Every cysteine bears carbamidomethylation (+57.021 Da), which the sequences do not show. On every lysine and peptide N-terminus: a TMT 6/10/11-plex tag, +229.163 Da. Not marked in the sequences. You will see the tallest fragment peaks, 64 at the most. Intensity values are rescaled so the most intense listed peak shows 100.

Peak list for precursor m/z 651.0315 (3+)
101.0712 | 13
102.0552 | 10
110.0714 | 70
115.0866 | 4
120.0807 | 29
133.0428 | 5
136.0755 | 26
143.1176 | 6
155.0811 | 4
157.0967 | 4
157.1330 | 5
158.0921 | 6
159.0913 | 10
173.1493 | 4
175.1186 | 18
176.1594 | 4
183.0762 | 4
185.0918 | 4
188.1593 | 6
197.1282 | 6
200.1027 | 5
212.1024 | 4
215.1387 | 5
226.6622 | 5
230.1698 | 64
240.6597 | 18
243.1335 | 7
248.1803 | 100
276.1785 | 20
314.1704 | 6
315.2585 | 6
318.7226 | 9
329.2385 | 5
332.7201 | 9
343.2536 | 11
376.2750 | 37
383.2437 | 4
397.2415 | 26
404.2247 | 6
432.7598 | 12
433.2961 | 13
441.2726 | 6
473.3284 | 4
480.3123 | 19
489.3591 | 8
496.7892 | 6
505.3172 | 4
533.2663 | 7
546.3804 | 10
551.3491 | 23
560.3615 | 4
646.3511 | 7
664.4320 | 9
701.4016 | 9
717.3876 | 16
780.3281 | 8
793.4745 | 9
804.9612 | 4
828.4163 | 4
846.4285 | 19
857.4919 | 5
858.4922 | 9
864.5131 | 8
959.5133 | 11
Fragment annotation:
  175.12 y1 +R
  404.22 y3 +QT
  533.27 y4 +E
  646.35 y5 +L
  717.39 y6 +A
  846.43 y7 +E
  959.51 y8 +I
  343.25 b1 +I
  480.31 b2 +H
  240.66 b2++
  551.35 b3 +A
  276.18 b3++
  664.43 b4 +L
  332.72 b4++
  793.47 b5 +E
  397.24 b5++
  864.51 b6 +A
  432.76 b6++
  496.79 b7++ +Q
  158.09 y1-NH3
  828.42 y7-H2O
  701.40 b11-NH3++
  315.26 a1
  200.10 int(AQ)
  215.14 int(LE-CO)
  243.13 int(LE)
  314.17 int(ALE)
  101.07 imm. Q
  102.06 imm. E
  110.07 imm. H
  230.17 whole tag
Likeliest peptide: IHALEAQIEALEQTR [confident, 99%]
Chemical formula: C82[13C]4H144N23[15N]O27
Theoretical neutral mass: 1950.0737 Da
Error: -0.5 ppm
Explained intensity: 56%
Cleavages seen: 13 of 14
Precursor neutral mass: 1950.073 Da
Order not shown by the fragments: Q13-T14

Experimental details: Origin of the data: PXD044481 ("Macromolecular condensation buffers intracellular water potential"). Source organism: Mus musculus. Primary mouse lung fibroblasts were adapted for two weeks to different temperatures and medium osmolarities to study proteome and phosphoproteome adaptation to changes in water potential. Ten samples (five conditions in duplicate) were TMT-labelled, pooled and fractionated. Conditions of this sample: material: primary lung fibroblasts; tmt channels: control, hypoosmotic, hyperosmotic, low temperature, high temperature (duplicates) mixed in one run. Cleaved with trypsin. Note that the data were acquired on Q Exactive with HCD fragmentation.